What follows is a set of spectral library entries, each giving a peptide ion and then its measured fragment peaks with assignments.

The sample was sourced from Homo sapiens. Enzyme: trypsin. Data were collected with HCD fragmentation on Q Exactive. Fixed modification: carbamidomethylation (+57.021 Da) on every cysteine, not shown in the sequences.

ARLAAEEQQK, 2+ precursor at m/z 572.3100
101.07	294	imm(Q)
102.06	107	imm(E)
129.07	86	?
129.10	528	y1-H2O
130.09	228	y1-NH3
147.11	376	y1
175.12	68	?
208.85	37	?
211.12	202	b2-NH3
213.12	55	?
228.15	118	b2
239.15	58	?
240.10	111	internal-EQ-H2O
240.13	144	?
241.08	38	?
257.16	196	y2-H2O
258.11	58	internal-EQ
258.14	377	y2-NH3
275.17	154	y2
288.20	83	?
306.68	62	b6++
324.16	81	?
324.20	55	b3-NH3
351.13	40	?
368.19	51	?
369.14	38	?
369.18	66	?
371.20	136	b7++
379.71	45	?
385.22	87	y3-H2O
386.20	161	y3-NH3
403.23	46	y3
412.27	151	b4
435.22	48	b8++
455.31	43	a5
458.31	79	?
483.30	226	b5
514.26	42	y4-H2O
528.28	46	y9-NH3++
532.27	97	y4
554.38	43	?
554.79	49	?
555.29	128	?
563.30	77	precursor-H2O++
563.80	591	precursor-NH3++
584.35	90	a6
612.35	711	b6
661.31	32	y5
713.39	217	a7
732.35	71	y6
741.39	999	b7
758.41	159	?
759.41	38	?
803.39	79	y7
841.45	274	a8
869.45	927	b8
886.47	63	?
916.47	168	y8
969.51	298	a9
980.48	40	b9-NH3
997.50	411	b9
999.49	37	?
1014.52	39	?
1015.52	149	?
How sure: 99%

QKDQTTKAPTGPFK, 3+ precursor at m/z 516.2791
101.07	38	a1
110.07	79	?
120.08	60	?
129.10	999	y1-H2O
130.09	165	y1-NH3
147.11	188	y1
155.12	40	?
171.11	35	?
175.12	79	?
201.12	54	?
204.13	38	?
222.12	34	?
229.12	52	?
230.15	62	internal-TK
239.15	79	b2-H2O
240.13	108	b2-NH3
244.09	39	internal-DQ
294.18	35	y2
323.68	248	y6++
355.16	58	b3-NH3
361.20	211	?
391.23	74	y3
406.72	55	b7-H2O++
428.73	35	?
433.23	65	?
433.72	84	?
442.23	88	b8-H2O++
442.73	72	b8-NH3++
448.25	154	y4
482.24	38	b4-H2O
483.22	38	b4-NH3
507.26	45	?
507.74	34	?
510.28	197	precursor-H2O+++
510.61	265	precursor-NH3+++
524.29	35	y10++
549.30	153	y5
566.26	42	?
569.80	52	b11-H2O++
570.29	43	b11-NH3++
579.81	38	y11-NH3++
628.35	47	y6-H2O
645.32	41	?
645.84	118	y12++
646.35	666	y6
666.32	48	?
667.31	37	?
671.31	173	?
674.36	110	?
684.33	76	b6-H2O
699.38	39	y7-H2O
709.88	40	y13++
711.42	49	?
717.39	365	y7
789.40	92	?
804.46	40	?
812.42	38	b7-H2O
813.41	44	b7-NH3
831.42	58	?
845.49	120	y8
866.44	38	?
884.44	63	b8-NH3
919.48	36	?
946.53	40	y9
How sure: 99%